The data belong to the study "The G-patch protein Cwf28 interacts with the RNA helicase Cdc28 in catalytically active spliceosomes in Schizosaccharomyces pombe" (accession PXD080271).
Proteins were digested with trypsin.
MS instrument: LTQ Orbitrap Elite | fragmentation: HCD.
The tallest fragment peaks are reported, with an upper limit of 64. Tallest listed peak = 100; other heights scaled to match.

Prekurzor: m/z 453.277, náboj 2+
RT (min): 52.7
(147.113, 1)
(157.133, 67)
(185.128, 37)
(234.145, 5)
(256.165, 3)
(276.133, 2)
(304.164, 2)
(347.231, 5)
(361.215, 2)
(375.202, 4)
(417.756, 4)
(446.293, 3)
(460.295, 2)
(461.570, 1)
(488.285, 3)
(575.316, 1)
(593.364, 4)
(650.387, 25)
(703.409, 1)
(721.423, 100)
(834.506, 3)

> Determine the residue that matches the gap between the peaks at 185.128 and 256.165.
A gap of 71.037 fits alanine (A), residue mass 71.037.

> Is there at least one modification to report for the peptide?
No, none to report.

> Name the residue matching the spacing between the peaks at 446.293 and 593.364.
Observed 147.071, residue mass 147.068, matched to phenylalanine (F).

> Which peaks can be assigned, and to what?
y1 147.113 | y2 234.145 | y3 347.231 | y4 446.293 | y5 593.364 | y6 650.387 | y7 721.423 | y7 2+ 361.215 | y8 834.506 | y8 2+ 417.756 | b2 185.128 | b3 256.165 | y7-H2O 703.409 | a2 157.133 | int(AGF) 276.133 | int(GFV) 304.164 | int(AGFV) 375.202

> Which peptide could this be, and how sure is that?
#1 ALAGFVLSK, probability 0.99